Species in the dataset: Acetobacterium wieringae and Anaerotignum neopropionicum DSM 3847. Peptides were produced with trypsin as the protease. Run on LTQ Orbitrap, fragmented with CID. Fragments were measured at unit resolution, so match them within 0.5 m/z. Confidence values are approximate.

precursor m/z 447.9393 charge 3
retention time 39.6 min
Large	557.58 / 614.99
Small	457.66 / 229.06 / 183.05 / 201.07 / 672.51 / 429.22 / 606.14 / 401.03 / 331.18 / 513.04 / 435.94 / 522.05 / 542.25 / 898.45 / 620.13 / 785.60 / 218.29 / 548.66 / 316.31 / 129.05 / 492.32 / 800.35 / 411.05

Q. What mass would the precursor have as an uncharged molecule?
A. Computed: 1340.796 Da. Method: (m/z − 1.00728) × 3.

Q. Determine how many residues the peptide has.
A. 12 amino acid residues.

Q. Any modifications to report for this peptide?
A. No, there is none to report.

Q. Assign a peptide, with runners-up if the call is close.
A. LDAELKDLLLAK
Match confidence: very high, 99%

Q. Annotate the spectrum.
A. 229.06: b2; 331.18: y3; 401.03: y7 2+; 429.22: b4; 457.66: y8 2+; 513.04: y9-H2O 2+; 557.58: y10 2+ or y5; 614.99: y11 2+; 672.51: y6; 898.45: b8

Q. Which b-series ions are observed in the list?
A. b2, b4 and b8.

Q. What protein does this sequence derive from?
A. phosphoenolpyruvate--glycerone phosphotransferase (dhaK_1, A0A1F2PKU9, Acetobacterium wieringae), residues 311 to 322.

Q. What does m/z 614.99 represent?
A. m/z 614.99, ion y11 2+, the last 11 residues (DAELKDLLLAK), charge 2+.

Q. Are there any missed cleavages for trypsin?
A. 1, namely after K6.